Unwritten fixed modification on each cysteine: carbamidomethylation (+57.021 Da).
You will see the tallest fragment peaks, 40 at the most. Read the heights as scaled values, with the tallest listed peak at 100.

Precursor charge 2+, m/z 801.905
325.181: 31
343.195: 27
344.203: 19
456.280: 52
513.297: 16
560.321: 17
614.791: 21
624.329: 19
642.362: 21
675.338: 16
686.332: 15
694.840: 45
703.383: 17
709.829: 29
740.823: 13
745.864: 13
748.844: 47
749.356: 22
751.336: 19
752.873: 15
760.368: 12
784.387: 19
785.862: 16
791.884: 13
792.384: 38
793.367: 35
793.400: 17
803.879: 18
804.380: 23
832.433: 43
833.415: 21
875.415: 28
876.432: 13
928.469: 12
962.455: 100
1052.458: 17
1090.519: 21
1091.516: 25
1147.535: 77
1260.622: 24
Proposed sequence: ITQLGQSAEDLQGSR (0.99)
PTMs: none
Elemental formula: C65H111N21O26
Theoretical neutral mass: 1601.8009 Da
Share of listed intensity explained: 54%
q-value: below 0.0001
Source protein: B-cell differentiation antigen CD72 (CD72, P21854)
Location: 147-161
Stretches of unproven order: I1-T2, L11-R15
Annotated peaks: 962.455 [y9], 1147.535 [y11], 456.280 [b4], 694.840 [y13²⁺], 325.181 [b3-H2O], 875.415 [y8], 343.195 [b3], 1091.516 [y10 13C], 1260.622 [y12], 804.380 [y7], 1090.519 [y10], 624.329 [b6-NH3], 793.400 [prec-NH3²⁺], 560.321 [y5], 675.338 [y6], 513.297 [b5], 686.332 [y13-NH3²⁺], 928.469 [b9]

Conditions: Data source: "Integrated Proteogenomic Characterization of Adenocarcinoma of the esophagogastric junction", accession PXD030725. The sample was sourced from Homo sapiens. Sample conditions: material: esophagogastric junction tissue. The digesting enzyme was trypsin. Instrument of acquisition: autoflex.